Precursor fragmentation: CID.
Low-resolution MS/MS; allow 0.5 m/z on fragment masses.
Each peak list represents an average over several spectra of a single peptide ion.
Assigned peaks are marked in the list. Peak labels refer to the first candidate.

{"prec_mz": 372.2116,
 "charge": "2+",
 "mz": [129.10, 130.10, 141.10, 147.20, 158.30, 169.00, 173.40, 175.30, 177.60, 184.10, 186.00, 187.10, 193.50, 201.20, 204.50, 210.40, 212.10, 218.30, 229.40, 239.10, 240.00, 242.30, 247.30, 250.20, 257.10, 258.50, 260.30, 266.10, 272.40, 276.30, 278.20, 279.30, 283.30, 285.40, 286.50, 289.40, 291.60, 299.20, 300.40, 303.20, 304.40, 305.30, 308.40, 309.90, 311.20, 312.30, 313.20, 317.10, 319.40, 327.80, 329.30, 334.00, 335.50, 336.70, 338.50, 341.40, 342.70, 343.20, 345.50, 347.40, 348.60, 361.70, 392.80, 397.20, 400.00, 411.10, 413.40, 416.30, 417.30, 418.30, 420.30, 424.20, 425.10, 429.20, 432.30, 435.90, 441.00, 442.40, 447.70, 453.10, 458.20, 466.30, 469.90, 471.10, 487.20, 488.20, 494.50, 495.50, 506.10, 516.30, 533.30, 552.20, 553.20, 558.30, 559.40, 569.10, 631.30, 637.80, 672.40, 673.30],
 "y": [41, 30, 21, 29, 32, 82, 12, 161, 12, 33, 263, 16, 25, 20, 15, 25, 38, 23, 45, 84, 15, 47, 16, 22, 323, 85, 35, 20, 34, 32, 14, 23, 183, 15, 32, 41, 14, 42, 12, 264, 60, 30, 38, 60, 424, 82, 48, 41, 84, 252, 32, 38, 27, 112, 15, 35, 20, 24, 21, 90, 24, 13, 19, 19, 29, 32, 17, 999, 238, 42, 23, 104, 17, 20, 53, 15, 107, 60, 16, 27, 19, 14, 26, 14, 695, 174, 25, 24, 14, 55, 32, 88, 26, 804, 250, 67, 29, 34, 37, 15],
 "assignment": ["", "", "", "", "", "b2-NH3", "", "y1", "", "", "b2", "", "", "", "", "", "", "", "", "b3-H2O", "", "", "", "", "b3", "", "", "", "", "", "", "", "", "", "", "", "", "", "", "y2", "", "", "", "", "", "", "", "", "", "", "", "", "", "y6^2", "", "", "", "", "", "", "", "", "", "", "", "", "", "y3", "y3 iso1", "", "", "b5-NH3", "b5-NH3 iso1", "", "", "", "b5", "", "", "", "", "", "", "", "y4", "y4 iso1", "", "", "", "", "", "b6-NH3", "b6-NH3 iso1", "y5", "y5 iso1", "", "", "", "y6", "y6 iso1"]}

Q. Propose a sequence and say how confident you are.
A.
1. ANAALQR	high, 99%

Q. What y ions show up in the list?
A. y1, y2, y3, y4, y5 and y6.